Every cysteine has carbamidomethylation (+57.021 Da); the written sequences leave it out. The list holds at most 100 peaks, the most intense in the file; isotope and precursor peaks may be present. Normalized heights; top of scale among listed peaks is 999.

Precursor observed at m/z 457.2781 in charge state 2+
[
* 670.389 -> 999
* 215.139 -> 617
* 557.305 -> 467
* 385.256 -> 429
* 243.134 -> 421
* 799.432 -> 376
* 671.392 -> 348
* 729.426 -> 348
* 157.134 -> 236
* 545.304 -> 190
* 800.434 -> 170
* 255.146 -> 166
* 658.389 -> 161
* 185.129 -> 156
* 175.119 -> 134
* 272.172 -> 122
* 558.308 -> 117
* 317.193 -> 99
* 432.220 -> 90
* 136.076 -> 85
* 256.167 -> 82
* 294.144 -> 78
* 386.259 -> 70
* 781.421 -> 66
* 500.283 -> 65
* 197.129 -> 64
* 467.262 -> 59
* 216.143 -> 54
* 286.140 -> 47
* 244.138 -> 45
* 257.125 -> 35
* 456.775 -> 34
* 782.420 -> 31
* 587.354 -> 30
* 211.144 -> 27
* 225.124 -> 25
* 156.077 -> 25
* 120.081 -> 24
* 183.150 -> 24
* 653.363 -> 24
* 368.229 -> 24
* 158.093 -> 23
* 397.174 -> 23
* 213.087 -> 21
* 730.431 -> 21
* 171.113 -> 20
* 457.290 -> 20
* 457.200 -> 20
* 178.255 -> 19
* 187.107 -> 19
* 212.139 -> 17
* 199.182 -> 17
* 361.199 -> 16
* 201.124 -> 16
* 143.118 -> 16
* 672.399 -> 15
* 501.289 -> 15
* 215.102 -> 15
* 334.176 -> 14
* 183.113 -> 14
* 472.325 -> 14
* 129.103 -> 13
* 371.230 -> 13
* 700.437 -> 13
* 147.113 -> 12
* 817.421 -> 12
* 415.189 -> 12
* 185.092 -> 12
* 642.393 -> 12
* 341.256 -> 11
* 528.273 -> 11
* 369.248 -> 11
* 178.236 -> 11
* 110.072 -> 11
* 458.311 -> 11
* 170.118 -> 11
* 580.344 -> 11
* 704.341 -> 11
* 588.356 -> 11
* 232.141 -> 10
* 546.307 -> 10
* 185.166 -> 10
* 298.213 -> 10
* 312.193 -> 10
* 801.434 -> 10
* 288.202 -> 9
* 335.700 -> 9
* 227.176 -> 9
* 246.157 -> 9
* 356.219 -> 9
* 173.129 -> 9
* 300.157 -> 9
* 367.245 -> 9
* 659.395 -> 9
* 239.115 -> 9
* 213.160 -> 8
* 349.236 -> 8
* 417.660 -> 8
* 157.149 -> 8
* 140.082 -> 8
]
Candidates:
  ALALLDAAR [99%]
Modified residues: none; Chemical formula: C40H72N12O12; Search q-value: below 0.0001; Stretches of unproven order: A1-L2
Fragment matches: 175.119: y1, 246.157: y2, 317.193: y3, 432.220: y4, 545.304: y5, 658.389: y6, 729.426: y7, 185.129: b2, 256.167: b3, 369.248: b4, 158.093: y1-NH3, 415.189: y4-NH3, 157.134: a2, 341.256: a4, 298.213: LAL internal, 300.157: LDA internal, 546.307: y5 isotope, 659.395: y6 isotope, 730.431: y7 isotope
Probably co-isolated: IELGDLPR [z=2] - 243.134: b2, 272.172: y2, 356.219: b3, 385.256: y3, 500.283: y4, 557.305: y5, 670.389: y6, 799.432: y7

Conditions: Source species: Moorella thermoacetica ATCC 39073. The sample: strain: ATCC 39073. Proteolysis was carried out with trypsin. Precursors were fragmented using HCD; instrument: Orbitrap Fusion Lumos.